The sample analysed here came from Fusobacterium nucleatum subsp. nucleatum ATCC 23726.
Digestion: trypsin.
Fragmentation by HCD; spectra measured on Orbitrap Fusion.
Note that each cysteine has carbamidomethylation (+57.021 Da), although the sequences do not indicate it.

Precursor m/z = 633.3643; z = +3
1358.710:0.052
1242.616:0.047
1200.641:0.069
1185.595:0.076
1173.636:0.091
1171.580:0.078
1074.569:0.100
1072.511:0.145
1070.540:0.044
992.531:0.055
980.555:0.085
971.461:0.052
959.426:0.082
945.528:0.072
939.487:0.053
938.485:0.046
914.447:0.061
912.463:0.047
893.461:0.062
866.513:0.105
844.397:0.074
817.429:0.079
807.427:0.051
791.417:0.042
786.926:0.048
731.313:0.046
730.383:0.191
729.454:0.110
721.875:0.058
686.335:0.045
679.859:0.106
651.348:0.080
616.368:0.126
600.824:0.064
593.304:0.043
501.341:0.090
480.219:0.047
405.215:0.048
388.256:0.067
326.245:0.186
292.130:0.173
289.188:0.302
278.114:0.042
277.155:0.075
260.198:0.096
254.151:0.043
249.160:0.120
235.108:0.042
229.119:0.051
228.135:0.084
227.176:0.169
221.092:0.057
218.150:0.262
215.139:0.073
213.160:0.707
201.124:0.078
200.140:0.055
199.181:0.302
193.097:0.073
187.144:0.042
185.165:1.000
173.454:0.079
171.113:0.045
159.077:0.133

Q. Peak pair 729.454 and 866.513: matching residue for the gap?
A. Between the peaks lies a gap of 137.059, matching histidine (H), for which the residue mass is 137.059.

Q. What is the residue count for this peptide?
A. Residue count: 18.

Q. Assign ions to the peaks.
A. 218.150 y2 +AK; 289.188 y3 +A; 388.256 y4 +V; 501.341 y5 +L; 616.368 y6 +D; 729.454 y7 +I; 866.513 y8 +H; 980.555 y9 +N; 1200.641 y11 +GY; 600.824 y11^2; 651.348 y12^2 +T; 1358.710 y13 +G; 679.859 y13^2; 730.383 y14^2 +T; 786.926 y15^2 +L; 213.160 b2 +LV; 326.245 b3 +L; 200.140 y2-18; 201.124 y2-17; 721.875 y14-17^2; 185.165 a2; 159.077 internal TG; 171.113 internal VA; 187.144 internal LT-28; 193.097 internal GY-28; 199.181 internal LL-28; 215.139 internal LT; 221.092 internal GY; 227.176 internal LL; 229.119 internal ID; 278.114 internal YN; 480.219 internal NHID

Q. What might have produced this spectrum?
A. LVLLTGTGYNHIDLVAAK
Match confidence: very strong, 99%

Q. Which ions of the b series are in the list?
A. b2 and b3.

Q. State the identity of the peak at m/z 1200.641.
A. The peak at m/z 1200.641 is assigned to y11, which represents the last 11 residues (GYNHIDLVAAK), charge 1+.

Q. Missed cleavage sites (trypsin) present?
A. Missed cleavages: none.